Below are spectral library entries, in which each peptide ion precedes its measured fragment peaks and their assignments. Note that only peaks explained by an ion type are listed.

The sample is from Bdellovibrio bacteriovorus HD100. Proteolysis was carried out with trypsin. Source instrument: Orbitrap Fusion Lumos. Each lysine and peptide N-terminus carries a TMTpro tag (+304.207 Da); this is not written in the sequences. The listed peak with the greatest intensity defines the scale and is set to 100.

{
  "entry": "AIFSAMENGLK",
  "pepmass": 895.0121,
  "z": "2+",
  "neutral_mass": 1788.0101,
  "data": [[451.3196, 100, "y1"], [376.2517, 71, "b1"], [489.3355, 40, "b2"], [305.2149, 34, "whole tag"], [1225.6263, 34, "b9"], [735.4678, 32, "y4"], [794.4677, 31, "b5"], [1054.5590, 29, "b7"]]
}
Estimated confidence: 99%

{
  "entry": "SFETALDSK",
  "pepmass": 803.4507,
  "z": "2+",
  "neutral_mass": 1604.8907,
  "data": [[538.3520, 100, "y2"], [1068.5497, 80, "b7"], [451.3195, 57, "y1"], [305.2140, 49, "whole tag"], [668.3571, 43, "b3"], [840.4456, 38, "b5"], [653.3749, 33, "y3"], [769.4062, 31, "b4"], [392.2459, 29, "b1"], [1067.5911, 24, "y7"], [1214.6600, 23, "y8"], [794.4426, 21, "prec-H2O²⁺"], [938.5501, 21, "y6"], [419.2566, 20, "y5²⁺"]]
}
Estimated confidence: 99%